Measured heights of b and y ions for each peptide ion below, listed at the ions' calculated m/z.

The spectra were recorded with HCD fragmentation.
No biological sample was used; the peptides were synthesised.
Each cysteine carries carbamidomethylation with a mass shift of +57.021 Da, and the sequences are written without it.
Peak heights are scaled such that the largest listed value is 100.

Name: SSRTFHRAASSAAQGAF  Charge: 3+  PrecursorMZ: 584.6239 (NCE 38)
166.086, 100% <y1>
237.123, 13% <y2>
294.145, 2% <y3>
331.172, 5% <b3>
432.220, 1% <b4>
436.728, 5% <b7^2+>
472.246, 2% <b8^2+>
507.765, 2% <b9^2+>
551.281, 4% <b10^2+>
579.289, 2% <b5>
594.797, 20% <b11^2+>
630.316, 84% <b12^2+>
665.834, 72% <b13^2+>
729.863, 27% <b14^2+>
758.374, 59% <b15^2+>
793.893, 7% <b16^2+>

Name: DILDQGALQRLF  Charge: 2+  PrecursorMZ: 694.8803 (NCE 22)
166.086, 6% <y1>
229.118, 53% <b2>
279.170, 18% <y2>
342.202, 29% <b3>
435.271, 36% <y3>
457.229, 19% <b4>
466.769, 7% <y8^2+>
524.283, 6% <y9^2+>
555.799, 100% <b10^2+>
563.330, 35% <y4>
580.825, 63% <y10^2+>
585.288, 17% <b5>
612.341, 43% <b11^2+>
637.367, 2% <y11^2+>
642.309, 8% <b6>
676.414, 35% <y5>
713.346, 21% <b7>
747.451, 14% <y6>
804.473, 57% <y7>
826.430, 16% <b8>
932.531, 25% <y8>
954.489, 11% <b9>
1047.558, 48% <y9>
1110.590, 18% <b10>
1160.642, 18% <y10>
1223.674, 4% <b11>

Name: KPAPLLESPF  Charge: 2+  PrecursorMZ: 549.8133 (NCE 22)
226.155, 4% <b2>
263.139, 100% <y2>
297.192, 7% <b3>
350.171, 28% <y3>
418.747, 4% <b8^2+>
467.274, 11% <b9^2+>
479.214, 3% <y4>
507.329, 5% <b5>
592.298, 2% <y5>
620.413, 10% <b6>
749.456, 30% <b7>
802.435, 6% <y7>
836.488, 87% <b8>
873.472, 3% <y8>

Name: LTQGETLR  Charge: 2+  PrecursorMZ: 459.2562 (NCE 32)
175.119, 21% <y1>
215.139, 22% <b2>
288.203, 11% <y2>
352.190, 4% <y6^2+>
389.251, 22% <y3>
402.714, 6% <y7^2+>
518.293, 10% <y4>
575.315, 100% <y5>
703.373, 94% <y6>
804.421, 39% <y7>

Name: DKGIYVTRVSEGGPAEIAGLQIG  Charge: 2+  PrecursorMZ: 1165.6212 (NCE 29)
301.151, 4% <b3>
317.182, 20% <y3>
414.235, 12% <b4>
558.325, 8% <y6>
577.298, 4% <b5>
671.409, 8% <y7>
676.366, 4% <b6>
765.899, 16% <b15^2+>
830.420, 56% <b16^2+>
886.963, 40% <b17^2+>
922.481, 36% <b18^2+>
933.515, 12% <b8>
950.992, 64% <b19^2+>
1007.534, 68% <b20^2+>
1032.584, 12% <b9>
1071.563, 100% <b21^2+>
1119.616, 16% <b10>
1128.105, 48% <b22^2+>
1248.658, 16% <b11>
1362.701, 8% <b13>
1659.834, 4% <b16>